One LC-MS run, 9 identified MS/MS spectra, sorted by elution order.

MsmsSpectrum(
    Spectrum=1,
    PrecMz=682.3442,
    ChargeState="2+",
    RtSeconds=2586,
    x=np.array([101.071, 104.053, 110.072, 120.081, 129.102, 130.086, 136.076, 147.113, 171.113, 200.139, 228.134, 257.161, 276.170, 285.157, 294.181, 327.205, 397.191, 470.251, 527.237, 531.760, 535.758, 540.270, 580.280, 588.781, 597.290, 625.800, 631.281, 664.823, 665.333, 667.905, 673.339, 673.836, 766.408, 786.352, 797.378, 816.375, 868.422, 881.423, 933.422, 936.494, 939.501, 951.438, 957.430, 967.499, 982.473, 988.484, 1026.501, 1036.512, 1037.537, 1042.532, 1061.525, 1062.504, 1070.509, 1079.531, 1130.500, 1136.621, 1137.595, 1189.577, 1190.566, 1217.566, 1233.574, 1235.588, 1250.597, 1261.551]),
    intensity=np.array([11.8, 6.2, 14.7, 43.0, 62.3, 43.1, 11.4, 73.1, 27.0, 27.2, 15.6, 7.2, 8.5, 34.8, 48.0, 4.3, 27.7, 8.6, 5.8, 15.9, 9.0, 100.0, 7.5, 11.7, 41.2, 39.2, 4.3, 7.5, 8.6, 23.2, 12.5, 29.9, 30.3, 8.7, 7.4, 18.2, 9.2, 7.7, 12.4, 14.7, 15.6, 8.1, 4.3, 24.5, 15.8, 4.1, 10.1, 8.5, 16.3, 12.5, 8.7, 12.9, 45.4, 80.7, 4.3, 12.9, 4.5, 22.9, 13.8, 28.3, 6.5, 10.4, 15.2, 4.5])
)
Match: LGNPTDRNVCFK - very strong
Mass error: +1.8 ppm; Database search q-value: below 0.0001; Species: Mus musculus
Fragment ions:
imm(F) 120.081
y1-H2O 129.102
y1-NH3 130.086
y1 147.113
b2 171.113
a3 257.161
y2-H2O 276.170
b3 285.157
y2 294.181
y3 397.191
b10-NH3 2+ 527.237
y9-NH3 2+ 531.760
b10 2+ 535.758
y9 2+ 540.270
b6-H2O 580.280
y10-NH3 2+ 588.781
y10 2+ 597.290
y11 2+ 625.800
prec-H2O 2+ 673.339
prec-NH3 2+ 673.836
y6 766.408
b8 868.422
y7 881.423
a9 939.501
b9 967.499
y8 982.473
y9-H2O 1061.525
y9-NH3 1062.504
b10 1070.509
y9 1079.531
a11 1189.577
b11 1217.566
y11-NH3 1233.574
y11 1250.597

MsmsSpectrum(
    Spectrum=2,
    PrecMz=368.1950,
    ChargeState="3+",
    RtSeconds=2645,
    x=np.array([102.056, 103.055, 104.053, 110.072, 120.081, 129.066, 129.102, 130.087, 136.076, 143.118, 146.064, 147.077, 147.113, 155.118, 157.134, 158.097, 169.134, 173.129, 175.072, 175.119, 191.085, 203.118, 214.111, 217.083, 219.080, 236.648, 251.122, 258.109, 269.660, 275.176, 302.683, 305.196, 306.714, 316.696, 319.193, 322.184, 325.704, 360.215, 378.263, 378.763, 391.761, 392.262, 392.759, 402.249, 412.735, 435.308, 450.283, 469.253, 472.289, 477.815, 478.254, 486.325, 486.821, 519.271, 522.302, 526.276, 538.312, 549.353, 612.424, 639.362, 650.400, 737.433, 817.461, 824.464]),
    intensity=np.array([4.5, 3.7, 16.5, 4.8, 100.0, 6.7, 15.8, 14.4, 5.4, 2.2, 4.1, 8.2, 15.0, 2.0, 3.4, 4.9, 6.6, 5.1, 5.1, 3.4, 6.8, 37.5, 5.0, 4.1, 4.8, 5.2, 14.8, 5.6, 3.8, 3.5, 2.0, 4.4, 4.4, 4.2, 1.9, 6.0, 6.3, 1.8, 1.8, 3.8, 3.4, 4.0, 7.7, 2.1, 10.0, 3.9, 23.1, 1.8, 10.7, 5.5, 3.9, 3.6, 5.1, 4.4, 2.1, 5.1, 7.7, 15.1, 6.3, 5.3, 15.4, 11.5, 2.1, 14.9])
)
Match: FMSSTVFRK - very strong
Mass error: -0.8 ppm; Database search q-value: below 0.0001; Species: Mus musculus
Fragment ions:
imm(M) 104.053
imm(F) 120.081
y1-H2O 129.102
y1-NH3 130.087
SS-CO internal 147.077
y1 147.113
SS internal 175.072
MS-CO internal 191.085
MS internal 219.080
a2 251.122
y4 2+ 275.176
y5-H2O 2+ 316.696
y5 2+ 325.704
y6-H2O 2+ 360.215
y7 2+ 412.735
y3 450.283
y8-H2O 2+ 469.253
y8 2+ 478.254
y4 549.353
y5 650.400
y6 737.433
y7 824.464

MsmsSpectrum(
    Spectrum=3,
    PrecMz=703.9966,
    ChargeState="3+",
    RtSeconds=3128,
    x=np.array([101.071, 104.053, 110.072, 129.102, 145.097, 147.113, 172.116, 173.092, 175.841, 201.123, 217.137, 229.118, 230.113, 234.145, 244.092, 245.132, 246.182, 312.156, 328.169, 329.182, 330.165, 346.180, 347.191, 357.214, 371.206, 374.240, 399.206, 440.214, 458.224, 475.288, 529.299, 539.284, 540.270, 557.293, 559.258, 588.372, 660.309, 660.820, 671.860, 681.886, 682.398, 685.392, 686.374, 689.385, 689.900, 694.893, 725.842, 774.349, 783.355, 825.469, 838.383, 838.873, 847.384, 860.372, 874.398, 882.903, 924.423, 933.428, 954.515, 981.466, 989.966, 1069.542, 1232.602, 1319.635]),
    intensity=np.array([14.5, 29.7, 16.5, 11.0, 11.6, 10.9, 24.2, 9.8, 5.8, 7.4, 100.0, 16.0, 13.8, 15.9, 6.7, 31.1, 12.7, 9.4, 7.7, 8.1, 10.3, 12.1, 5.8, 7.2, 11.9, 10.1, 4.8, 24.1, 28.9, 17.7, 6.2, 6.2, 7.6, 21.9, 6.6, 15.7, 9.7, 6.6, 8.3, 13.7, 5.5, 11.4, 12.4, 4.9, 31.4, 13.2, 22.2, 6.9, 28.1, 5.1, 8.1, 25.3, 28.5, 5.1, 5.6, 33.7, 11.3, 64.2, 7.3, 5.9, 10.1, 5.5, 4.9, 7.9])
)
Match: MLTAQDMSYDEARNLHSK - very strong
Mass error: +2.9 ppm; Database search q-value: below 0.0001; Species: Mus musculus
Fragment ions:
imm(Q) 101.071
imm(M) 104.053
imm(H) 110.072
y1-H2O 129.102
TA-CO internal 145.097
y1 147.113
TA internal 173.092
a2 217.137
y2 234.145
QD internal 244.092
b2 245.132
b3-H2O 328.169
b3 346.180
y3 371.206
b4-H2O 399.206
b6 660.309
y12 2+ 725.842
y13-H2O 2+ 774.349
y13 2+ 783.355
y7 825.469
y14-H2O 2+ 838.383
y14-NH3 2+ 838.873
y14 2+ 847.384
b8-H2O 860.372
y15-NH3 2+ 874.398
y15 2+ 882.903
y16-H2O 2+ 924.423
y16 2+ 933.428
y8 954.515
y17 2+ 989.966
y9 1069.542
y10 1232.602
y11 1319.635

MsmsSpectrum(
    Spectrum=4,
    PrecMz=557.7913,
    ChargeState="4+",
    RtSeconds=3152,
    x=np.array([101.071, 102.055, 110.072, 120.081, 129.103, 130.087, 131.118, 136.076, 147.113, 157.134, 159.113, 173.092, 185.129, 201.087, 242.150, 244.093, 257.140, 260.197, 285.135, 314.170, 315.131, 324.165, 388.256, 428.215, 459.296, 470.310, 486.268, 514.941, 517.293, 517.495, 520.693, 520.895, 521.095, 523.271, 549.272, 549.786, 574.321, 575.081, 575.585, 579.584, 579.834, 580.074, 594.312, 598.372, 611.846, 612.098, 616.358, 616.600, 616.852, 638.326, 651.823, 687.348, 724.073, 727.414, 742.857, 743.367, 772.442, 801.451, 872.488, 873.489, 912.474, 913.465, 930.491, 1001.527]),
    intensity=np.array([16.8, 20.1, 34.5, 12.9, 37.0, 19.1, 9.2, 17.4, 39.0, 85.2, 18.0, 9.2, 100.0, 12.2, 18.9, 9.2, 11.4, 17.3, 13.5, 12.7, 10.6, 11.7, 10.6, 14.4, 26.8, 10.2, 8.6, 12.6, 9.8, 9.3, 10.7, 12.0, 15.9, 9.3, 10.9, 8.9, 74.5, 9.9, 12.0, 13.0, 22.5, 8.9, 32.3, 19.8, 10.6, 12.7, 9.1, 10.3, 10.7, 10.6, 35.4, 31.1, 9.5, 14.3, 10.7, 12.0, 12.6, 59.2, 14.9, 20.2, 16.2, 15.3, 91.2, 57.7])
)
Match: IRSLQEQADAAEERAGSLQR - strong
Mass error: +2.5 ppm; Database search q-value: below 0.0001; Species: Mus musculus
Fragment ions:
imm(Q) 101.071
imm(E) 102.055
b4 470.310
y4-NH3 486.268
y9 2+ 523.271
y10-H2O 2+ 549.786
y11 2+ 594.312
b5 598.372
y12 2+ 651.823
y13 2+ 687.348
b6 727.414
y14-NH3 2+ 742.857

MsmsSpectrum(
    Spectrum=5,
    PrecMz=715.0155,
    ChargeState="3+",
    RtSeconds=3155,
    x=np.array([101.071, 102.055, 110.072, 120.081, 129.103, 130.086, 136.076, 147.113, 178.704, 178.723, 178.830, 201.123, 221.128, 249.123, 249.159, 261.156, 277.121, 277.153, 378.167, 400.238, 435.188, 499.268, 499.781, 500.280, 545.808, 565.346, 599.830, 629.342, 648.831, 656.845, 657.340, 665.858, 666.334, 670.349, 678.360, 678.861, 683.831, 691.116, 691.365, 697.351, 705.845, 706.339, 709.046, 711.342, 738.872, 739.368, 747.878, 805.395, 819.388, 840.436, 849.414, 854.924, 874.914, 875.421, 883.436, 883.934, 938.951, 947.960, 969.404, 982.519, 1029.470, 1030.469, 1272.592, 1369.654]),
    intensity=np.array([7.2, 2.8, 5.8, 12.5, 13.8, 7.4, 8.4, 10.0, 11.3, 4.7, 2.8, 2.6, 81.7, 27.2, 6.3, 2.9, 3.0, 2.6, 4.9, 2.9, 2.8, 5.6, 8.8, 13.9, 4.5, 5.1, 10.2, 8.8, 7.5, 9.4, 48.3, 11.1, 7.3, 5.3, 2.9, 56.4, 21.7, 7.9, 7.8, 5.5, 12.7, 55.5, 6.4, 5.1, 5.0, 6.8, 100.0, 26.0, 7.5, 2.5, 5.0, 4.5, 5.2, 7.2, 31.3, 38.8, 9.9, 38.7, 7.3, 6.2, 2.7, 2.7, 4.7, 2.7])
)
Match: TFEGVDPQNTSMRDVYRK - strong
Mass error: +3.9 ppm; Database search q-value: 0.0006; Species: Mus musculus
Fragment ions:
imm(Q) 101.071
imm(E) 102.055
imm(F) 120.081
y1-H2O 129.103
y1-NH3 130.086
imm(Y) 136.076
y1 147.113
a2 221.128
b2 249.123
FE internal 277.121
b3 378.167
b4 435.188
y4 565.346
y12-H2O 2+ 738.872
y12-NH3 2+ 739.368
y12 2+ 747.878
y13 2+ 805.395
y14 2+ 854.924
y15 2+ 883.436
y15 2+ 13C 883.934
y16-H2O 2+ 938.951
y16 2+ 947.960

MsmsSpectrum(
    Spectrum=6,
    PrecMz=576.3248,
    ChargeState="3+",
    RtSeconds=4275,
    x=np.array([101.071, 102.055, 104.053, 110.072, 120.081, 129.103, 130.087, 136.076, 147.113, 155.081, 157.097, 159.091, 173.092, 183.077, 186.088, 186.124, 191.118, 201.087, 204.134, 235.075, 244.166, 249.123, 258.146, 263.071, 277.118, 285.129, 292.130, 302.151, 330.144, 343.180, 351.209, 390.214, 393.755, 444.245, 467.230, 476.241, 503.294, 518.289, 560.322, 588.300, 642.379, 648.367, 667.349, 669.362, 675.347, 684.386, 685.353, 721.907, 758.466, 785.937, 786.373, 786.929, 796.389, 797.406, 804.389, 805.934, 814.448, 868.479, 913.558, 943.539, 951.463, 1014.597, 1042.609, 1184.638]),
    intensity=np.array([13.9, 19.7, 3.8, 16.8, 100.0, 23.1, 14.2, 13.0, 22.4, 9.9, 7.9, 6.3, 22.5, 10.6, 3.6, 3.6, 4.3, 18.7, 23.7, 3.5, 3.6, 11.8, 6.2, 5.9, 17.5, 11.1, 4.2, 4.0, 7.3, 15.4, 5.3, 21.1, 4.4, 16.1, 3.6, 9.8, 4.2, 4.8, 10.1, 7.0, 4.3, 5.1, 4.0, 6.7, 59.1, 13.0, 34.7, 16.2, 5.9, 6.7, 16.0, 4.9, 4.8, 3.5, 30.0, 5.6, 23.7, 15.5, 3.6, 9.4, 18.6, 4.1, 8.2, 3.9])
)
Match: VGQFIRLVEPGSPAEK - very strong
Mass error: +6.5 ppm; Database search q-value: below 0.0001
Fragment ions:
imm(Q) 101.071
imm(E) 102.055
imm(F) 120.081
a2 129.103
y1-NH3 130.087
y1 147.113
PG internal 155.081
b2 157.097
AE-CO internal 173.092
AE-H2O internal 183.077
GQ internal 186.088
AE internal 201.087
y2-H2O 258.146
y7 2+ 343.180
b6 2+ 351.209
y4 444.245
y6 588.300
y12 2+ 648.367
y7-H2O 667.349
b6-NH3 684.386
y7 685.353
y13 2+ 721.907
y14 2+ 785.937
y8-H2O 796.389
y15-NH3 2+ 805.934
y15 2+ 814.448
b8 913.558
b9 1042.609

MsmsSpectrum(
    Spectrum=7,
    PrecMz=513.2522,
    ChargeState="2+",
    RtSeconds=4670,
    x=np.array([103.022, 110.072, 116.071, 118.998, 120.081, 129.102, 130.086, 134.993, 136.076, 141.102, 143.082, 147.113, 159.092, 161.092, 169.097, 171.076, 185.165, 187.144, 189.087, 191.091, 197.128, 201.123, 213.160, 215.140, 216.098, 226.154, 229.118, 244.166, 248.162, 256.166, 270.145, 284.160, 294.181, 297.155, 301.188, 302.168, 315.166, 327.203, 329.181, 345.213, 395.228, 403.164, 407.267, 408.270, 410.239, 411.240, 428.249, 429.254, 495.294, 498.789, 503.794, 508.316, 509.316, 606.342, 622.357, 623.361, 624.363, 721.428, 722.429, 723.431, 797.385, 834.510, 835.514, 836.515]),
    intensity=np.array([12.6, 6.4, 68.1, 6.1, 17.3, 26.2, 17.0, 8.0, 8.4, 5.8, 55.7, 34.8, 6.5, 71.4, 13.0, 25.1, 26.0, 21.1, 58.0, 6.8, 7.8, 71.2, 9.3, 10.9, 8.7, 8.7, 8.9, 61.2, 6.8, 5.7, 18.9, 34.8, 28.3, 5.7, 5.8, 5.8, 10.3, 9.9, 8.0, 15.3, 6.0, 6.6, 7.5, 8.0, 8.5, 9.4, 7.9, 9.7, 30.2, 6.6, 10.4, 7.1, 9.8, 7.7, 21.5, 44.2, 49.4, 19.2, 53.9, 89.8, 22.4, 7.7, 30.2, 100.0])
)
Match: DIDCIAFTK - strong
Mass error: -0.1 ppm; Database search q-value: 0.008; Species: Mus musculus
Fragment ions:
imm(F) 120.081
y1-H2O 129.102
y1-NH3 130.086
y1 147.113
a2 201.123
b2 229.118
y2 248.162
y3 395.228
y7 797.385
Likely interfering peptide: STLVNTLFK/2 at m/z 511.80, with b2 189.087, y2 294.181, y3 407.267, y4 508.316, y5 622.357, y6 721.428, y7 834.510

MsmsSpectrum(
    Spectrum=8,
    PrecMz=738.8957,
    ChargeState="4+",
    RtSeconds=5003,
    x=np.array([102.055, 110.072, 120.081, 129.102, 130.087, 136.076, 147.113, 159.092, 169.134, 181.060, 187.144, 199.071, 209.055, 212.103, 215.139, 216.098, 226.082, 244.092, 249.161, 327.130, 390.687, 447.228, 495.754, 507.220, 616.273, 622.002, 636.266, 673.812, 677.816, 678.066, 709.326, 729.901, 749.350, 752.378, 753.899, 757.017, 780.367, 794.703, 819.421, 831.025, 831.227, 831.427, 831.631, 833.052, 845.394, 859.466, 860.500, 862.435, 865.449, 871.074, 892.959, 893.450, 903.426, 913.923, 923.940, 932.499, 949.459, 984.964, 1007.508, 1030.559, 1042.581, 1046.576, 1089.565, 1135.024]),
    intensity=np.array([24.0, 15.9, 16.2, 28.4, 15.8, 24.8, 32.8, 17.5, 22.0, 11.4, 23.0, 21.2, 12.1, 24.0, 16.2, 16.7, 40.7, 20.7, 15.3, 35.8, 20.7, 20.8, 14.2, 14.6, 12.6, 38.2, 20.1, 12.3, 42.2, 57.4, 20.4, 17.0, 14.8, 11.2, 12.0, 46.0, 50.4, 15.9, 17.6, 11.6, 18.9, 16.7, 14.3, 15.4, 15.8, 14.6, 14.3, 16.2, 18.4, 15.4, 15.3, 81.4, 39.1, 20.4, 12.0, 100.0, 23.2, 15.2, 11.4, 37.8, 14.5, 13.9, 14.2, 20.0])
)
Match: RPPDNEALPVPFLHAQRYVSGYGLQK - strong
Mass error: +4.4 ppm; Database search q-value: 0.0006; Species: Mus musculus
Fragment ions:
imm(E) 102.055
imm(H) 110.072
imm(F) 120.081
y1-H2O 129.102
y1-NH3 130.087
imm(Y) 136.076
y1 147.113
PDN internal 327.130
b7 2+ 390.687
b8 2+ 447.228
b9 2+ 495.754
y16 3+ 622.002
b6 709.326
y13 2+ 753.899
b7 780.367
b15-NH3 2+ 819.421
a8 865.449
b8 893.450
y16 2+ 932.499
y18 2+ 1030.559
b10 1089.565
Likely interfering peptide: ENPNDLGGWAAHGDRESPADLLEMNDK/4 at m/z 738.59, with b2 244.092, y4 507.220, y5 636.266, y6 749.350, y7 862.435

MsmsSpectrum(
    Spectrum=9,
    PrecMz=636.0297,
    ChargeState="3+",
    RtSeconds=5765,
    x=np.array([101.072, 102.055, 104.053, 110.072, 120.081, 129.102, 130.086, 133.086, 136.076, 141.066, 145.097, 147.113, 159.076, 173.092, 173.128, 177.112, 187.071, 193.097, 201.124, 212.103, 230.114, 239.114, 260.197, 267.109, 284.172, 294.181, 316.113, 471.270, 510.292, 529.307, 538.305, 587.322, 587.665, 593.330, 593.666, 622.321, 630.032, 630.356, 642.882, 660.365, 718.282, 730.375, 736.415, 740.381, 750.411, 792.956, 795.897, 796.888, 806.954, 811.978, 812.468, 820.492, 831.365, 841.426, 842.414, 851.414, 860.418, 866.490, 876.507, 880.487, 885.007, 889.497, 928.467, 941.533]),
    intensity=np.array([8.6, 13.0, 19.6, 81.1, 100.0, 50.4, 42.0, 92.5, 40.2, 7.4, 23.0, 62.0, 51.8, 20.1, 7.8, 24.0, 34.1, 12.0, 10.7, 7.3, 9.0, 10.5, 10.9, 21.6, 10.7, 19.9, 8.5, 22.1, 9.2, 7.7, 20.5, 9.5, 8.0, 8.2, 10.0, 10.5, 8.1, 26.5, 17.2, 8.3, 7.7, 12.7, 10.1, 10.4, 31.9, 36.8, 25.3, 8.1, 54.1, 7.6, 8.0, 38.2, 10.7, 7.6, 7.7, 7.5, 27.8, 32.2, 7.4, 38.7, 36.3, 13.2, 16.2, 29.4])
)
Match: HELIEFRRIAAYLFK - strong
Mass error: +2.5 ppm; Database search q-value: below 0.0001
Fragment ions:
imm(E) 102.055
imm(H) 110.072
imm(F) 120.081
y1-H2O 129.102
y1-NH3 130.086
imm(Y) 136.076
y1 147.113
a2 239.114
b2 267.109
y2 294.181
b5 622.321
prec-H2O 3+ 630.032
prec-NH3 3+ 630.356
y10 2+ 642.882
b11-NH3 2+ 660.365
b12 2+ 750.411
b13 2+ 806.954
y13-NH3 2+ 811.978
y13 2+ 820.492
b14 2+ 880.487
y14 2+ 885.007
Likely interfering peptide: DAEMDRIFSTTESYLK/3 at m/z 635.97, with b2 187.071, y2 260.197, b3 316.113, y4 510.292, b6 718.282, y6 740.381, b7 831.365, y7 841.426, y8 928.467

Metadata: The biological material was derived from Mus musculus. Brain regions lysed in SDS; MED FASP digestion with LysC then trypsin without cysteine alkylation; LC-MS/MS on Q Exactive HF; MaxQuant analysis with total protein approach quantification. The sample: strain: C57BL/10J; extract: SDS lysate, MED FASP LysC and trypsin digest. For digestion, trypsin was used. Spectra from Q Exactive HF, fragmentation method HCD.